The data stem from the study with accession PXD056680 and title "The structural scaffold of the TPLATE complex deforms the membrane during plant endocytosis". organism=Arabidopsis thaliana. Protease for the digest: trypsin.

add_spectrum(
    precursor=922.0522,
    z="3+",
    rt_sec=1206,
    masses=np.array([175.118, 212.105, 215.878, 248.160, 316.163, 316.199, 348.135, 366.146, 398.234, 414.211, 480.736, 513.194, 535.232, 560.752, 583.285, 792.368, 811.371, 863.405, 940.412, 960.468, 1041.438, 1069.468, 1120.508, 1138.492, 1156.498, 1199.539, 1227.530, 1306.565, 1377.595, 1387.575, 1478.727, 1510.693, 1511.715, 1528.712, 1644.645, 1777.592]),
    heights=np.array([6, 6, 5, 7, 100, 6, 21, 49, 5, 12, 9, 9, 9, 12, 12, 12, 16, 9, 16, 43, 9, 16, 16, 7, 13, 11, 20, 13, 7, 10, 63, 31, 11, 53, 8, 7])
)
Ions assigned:
y2+: 248.16
y7+: 792.37
y8+: 863.41
y9+: 960.47
y9++: 480.74
y10+: 1120.51
y10++: 560.75
y12+: 1306.57
y13+: 1377.60
b4+: 414.21
b8+: 811.37
b9+: 940.41
b10+: 1069.47
b10++: 535.23
b11+: 1156.50
b12+: 1227.53
b13+: 1387.58
b16+: 1644.65
b11-H2O+: 1138.49
a12+: 1199.54
int. PADND: 513.19
Best candidate: DAARPNGEEESAC(+57.02)AGEC(+57.02)PADNDTVTK, 99%
Modified residues: carbamidomethylation on C13 and carbamidomethylation on C17 | Bonds covered: 13 of 25 | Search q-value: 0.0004